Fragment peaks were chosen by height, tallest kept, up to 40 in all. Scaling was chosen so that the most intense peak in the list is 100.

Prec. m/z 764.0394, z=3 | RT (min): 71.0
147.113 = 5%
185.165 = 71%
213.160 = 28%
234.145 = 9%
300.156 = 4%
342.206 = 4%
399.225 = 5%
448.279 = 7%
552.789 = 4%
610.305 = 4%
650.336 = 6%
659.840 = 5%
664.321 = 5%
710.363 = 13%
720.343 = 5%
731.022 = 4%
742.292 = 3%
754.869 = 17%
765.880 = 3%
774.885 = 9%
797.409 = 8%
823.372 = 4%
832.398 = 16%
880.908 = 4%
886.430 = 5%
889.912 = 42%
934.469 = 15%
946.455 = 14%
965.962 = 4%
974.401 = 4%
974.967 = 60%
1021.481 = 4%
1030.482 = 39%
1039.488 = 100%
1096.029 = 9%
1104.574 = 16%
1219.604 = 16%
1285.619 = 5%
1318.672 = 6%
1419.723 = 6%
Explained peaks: {"147.113": "y1", "185.165": "a2", "213.160": "b2", "234.145": "y2", "300.156": "internal IEG", "342.206": "b3", "399.225": "b4", "448.279": "y4", "552.789": "y10++", "610.305": "y11++", "650.336": "y6", "659.840": "y12++", "710.363": "y13++", "731.022": "y20+++", "765.880": "y14-H2O++", "774.885": "y14++", "797.409": "y7", "832.398": "y15++", "880.908": "y16-H2O++", "889.912": "y16++", "934.469": "y8", "946.455": "y17++", "965.962": "y18-H2O++", "974.967": "y18++", "1030.482": "y19-H2O++", "1039.488": "y19++", "1096.029": "y20++", "1104.574": "y10", "1219.604": "y11", "1318.672": "y12", "1419.723": "y13"}
Peptide call: VIEGLDDETVDGLHFSDTISK (high, 99%)
PTMs: none; Elemental formula: C99H156N24O38; Monoisotopic mass: 2289.1012 Da; Mass error: -2.1 ppm; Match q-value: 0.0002; Observed mass: 2289.096 Da

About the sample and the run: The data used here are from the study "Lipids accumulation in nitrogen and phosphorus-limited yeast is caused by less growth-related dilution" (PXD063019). Species in the dataset: Yarrowia lipolytica and Rhodotorula toruloides. Conditions of this sample: strain: IFO0880; material: cells; method: label-free data-dependent acquisition, Orbitrap Fusion Lumos. Proteins were proteolysed with trypsin. Tandem mass spectra were obtained by HCD.